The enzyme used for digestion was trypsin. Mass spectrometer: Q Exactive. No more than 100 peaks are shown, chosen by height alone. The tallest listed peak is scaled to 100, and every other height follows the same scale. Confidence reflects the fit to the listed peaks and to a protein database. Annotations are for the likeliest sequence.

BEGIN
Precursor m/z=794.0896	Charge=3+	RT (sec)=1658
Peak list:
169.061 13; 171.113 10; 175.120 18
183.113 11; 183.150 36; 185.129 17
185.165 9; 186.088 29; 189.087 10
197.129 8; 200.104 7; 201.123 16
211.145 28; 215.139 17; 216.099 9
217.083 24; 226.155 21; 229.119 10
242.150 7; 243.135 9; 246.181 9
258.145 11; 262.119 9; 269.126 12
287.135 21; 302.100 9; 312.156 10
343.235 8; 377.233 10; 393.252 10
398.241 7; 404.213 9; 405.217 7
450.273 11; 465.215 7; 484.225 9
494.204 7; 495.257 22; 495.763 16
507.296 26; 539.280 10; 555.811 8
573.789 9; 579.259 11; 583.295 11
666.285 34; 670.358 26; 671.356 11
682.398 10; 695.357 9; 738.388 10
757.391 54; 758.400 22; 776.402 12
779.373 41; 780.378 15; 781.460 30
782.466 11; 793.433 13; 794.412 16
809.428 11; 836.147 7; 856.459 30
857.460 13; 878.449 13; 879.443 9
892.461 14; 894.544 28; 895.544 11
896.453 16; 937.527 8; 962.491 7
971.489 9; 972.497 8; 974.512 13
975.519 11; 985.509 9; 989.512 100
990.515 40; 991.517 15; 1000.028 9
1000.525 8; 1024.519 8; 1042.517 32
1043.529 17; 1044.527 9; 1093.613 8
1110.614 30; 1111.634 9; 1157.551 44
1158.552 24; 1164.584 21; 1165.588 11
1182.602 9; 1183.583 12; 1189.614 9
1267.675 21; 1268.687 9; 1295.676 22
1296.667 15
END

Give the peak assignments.
197.13 → y3(2+)
226.16 → b2
242.15 → b4(2+)
246.18 → y2
262.12 → int. GGF
302.10 → int. DGE
393.25 → y3
450.27 → y4
507.30 → y5
555.81 → b10(2+)
670.36 → y6
671.36 → y6 isotope
682.40 → b6
757.39 → y7
758.40 → y7 isotope
781.46 → b7
782.47 → b7 isotope
856.46 → y8
857.46 → y8 isotope
894.54 → b8
895.54 → b8 isotope
985.51 → y9
1024.52 → y10-H2O
1042.52 → y10
1043.53 → y10 isotope
1044.53 → y10 2nd isotope
1110.61 → b10
1157.55 → y11
1158.55 → y11 isotope

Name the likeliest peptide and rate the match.
1. KPKEQAVISEIDGEVSYGGFVK, almost certain

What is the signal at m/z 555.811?
m/z 555.811 is b10(2+): the first 10 residues (KPKEQAVISE), charge 2+.